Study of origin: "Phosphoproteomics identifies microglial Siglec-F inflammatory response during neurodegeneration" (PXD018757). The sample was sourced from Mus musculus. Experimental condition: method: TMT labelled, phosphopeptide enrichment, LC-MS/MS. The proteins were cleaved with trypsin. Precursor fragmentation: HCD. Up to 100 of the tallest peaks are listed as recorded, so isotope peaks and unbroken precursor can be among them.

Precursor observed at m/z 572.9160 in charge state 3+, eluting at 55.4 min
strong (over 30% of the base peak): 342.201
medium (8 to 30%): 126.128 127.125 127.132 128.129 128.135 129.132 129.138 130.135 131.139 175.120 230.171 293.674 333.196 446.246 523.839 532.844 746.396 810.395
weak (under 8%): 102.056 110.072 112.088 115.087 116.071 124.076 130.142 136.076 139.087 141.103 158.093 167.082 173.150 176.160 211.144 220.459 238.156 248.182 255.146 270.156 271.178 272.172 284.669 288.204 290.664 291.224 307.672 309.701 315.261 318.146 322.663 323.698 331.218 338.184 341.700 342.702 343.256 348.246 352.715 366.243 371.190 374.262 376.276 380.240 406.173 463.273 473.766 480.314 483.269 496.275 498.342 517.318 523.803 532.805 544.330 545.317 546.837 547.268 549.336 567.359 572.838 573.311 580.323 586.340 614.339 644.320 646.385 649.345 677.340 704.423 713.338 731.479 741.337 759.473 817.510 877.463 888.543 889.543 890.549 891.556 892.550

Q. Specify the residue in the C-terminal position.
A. R, that is, arginine.

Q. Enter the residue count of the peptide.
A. Residues: 12.

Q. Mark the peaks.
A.
y1	175.120
y2	272.172
y4	547.268
y5	644.320
y5++	322.663
b1	331.218
b2	446.246
b3	545.317
y1-NH3	158.093
y2-NH3	255.146
y4-CH4SO	483.269
y5-CH4SO	580.323
y5-CH4SO++	290.664
y6-H3PO4	713.338
y7-H3PO4	810.395
b4-H3PO4	614.339
a3	517.318
immonium R-NH3	112.088
intact tag	230.171
reporter	126.128
reporter	127.125
reporter	127.132
reporter	128.129
reporter	128.135
reporter	129.132
reporter	129.138
reporter	130.135
reporter	130.142
reporter	131.139

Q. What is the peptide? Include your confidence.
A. [TMT6plex]-TDVS[Phospho]PPS[Phospho]PQM[Oxidation]PR
Est. probability: 0.99